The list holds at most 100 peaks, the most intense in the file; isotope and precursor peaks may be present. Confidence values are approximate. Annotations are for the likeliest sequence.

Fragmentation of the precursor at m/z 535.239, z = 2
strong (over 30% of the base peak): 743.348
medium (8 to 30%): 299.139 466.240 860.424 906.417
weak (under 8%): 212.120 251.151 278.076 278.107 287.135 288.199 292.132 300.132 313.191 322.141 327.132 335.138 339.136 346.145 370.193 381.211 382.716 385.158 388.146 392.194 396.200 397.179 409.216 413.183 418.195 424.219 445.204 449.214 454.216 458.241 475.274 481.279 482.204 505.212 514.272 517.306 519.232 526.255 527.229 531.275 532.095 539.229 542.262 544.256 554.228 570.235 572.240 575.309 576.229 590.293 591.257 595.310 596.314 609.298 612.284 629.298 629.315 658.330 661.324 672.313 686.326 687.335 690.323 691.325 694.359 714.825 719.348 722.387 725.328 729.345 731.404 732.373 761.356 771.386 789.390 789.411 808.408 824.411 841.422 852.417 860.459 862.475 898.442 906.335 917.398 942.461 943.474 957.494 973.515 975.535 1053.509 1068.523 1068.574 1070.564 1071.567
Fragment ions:
| m/z | ion |
|---|---|
| 409.216 | y(3) |
| 466.240 | y(4) |
| 629.298 | y(5) |
| 686.326 | y(6) |
| 743.348 | y(7) |
| 906.417 | y(8) |
| 327.132 | b(2) |
| 392.194 | y(3)-NH3 |
| 449.214 | y(4)-NH3 |
| 612.284 | y(5)-NH3 |
| 725.328 | y(7)-H2O |
| 445.204 | y(8)-NH3(2+) |
| 299.139 | a(2) |
| 687.335 | y(6) iso1 |
Candidate: YYGGYGFSR
Probability correct: 0.99
Elemental formula: C51H64N12O14; Cleavages seen: 6 of 8; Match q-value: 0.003; Species: Mus musculus; Neutral mass: 1068.463 Da; Cleavage: one end was not made by the enzyme

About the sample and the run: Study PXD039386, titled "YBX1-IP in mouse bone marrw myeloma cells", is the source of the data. organism=Mus musculus. Conditions of this sample: material: bone marrow myeloma cells; treatment: immunoprecipitation with anti-YBX1 antibody; extract: YBX1 immunoprecipitate, in-gel trypsin digest. Digestion protease: trypsin. The mass spectrometer used was Q Exactive HF, with CID as the fragmentation method.